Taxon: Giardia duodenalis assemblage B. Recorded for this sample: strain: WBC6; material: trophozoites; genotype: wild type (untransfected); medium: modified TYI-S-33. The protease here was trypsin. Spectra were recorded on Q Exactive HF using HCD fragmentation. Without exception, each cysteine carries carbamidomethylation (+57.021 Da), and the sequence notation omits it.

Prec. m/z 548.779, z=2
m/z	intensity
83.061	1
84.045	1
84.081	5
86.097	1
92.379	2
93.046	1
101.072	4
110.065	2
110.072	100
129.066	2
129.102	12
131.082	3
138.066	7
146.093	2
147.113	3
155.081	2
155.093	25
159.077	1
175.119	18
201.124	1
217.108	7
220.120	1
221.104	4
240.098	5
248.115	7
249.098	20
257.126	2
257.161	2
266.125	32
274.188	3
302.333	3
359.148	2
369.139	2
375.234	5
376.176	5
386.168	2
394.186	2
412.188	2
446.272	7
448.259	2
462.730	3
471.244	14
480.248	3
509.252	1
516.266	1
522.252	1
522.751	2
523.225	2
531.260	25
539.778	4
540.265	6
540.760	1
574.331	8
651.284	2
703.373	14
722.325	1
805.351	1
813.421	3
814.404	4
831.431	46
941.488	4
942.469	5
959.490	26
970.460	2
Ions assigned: immonium E-H2O at 84.045 | immonium Q at 101.072 | immonium H at 110.072 | y1 at 175.119 | internal-TV at 201.124 | b2-H2O at 248.115 | b2-NH3 at 249.098 | internal-QQ at 257.126 | y2-NH3 at 257.161 | b2 at 266.125 | y2 at 274.188 | y3 at 375.234 | b3-H2O at 376.176 | internal-QQE at 386.168 | b3 at 394.186 | b7 2+ at 412.188 | y4 at 446.272 | y8-H2O 2+ at 471.244 | y8 2+ at 480.248 | b4 at 523.225 | prec-H2O 2+ at 539.778 | prec-NH3 2+ at 540.265 | y5 at 574.331 | b5 at 651.284 | y6 at 703.373 | b6 at 722.325 | b7-H2O at 805.351 | y7-H2O at 813.421 | y7-NH3 at 814.404 | y7 at 831.431 | y8-H2O at 941.488 | y8-NH3 at 942.469 | y8 at 959.490
Top hit: HQQEQATVR
Confidence: 99%
Chemical formula: C44H73N17O16
Theoretical neutral mass: 1095.5421 Da
Intensity explained: 73%
Protein's organism: Giardia duodenalis
Residues the ladder does not order: none